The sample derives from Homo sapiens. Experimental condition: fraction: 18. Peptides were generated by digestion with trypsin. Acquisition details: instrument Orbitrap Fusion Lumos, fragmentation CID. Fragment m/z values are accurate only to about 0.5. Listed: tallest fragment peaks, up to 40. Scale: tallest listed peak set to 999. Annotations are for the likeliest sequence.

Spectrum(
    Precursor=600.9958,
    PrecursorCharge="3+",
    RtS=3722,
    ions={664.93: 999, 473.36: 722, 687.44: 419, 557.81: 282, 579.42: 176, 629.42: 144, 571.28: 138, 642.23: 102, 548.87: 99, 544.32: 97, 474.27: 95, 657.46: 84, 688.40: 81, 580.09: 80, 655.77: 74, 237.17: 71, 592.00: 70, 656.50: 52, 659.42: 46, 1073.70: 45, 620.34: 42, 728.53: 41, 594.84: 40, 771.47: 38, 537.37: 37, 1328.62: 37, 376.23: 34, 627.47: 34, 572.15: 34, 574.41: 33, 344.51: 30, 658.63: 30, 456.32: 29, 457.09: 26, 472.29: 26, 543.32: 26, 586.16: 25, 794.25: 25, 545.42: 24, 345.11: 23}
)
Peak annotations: y1 (376.23), y2 (473.36), y2²⁺ (237.17), y3 (544.32), y4 (659.42), y8²⁺ (557.81), b4 (574.41), b5 (687.44), b10²⁺ (629.42), b11 (1328.62), b11²⁺ (664.93), y2-NH3 (456.32), y4-NH3 (642.23), y8-H2O²⁺ (548.87), b10-H2O²⁺ (620.34), b11-H2O²⁺ (655.77), y2 iso1 (474.27), y3 iso1 (545.42), b5 iso1 (688.40)
Plausible peptides:
1. (+229.16)-IGSSLPQDDDAPK(+229.16): near certain
PTMs: a TMT 6/10/11-plex tag on the N-terminus and a TMT 6/10/11-plex tag on K13
Monoisotopic mass: 1799.9671 Da
Error: -0.8 ppm
Intensity explained: 76%
Cleavages seen: 6 of 12
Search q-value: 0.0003
Protein match: Transforming acidic coiled-coil-containing protein 2 (TACC2, O95359)
Protein positions: 2531-2543
Organism: Homo sapiens
Measured neutral mass: 1799.966 Da
Residues the ladder does not order: I1-S4, P6-D9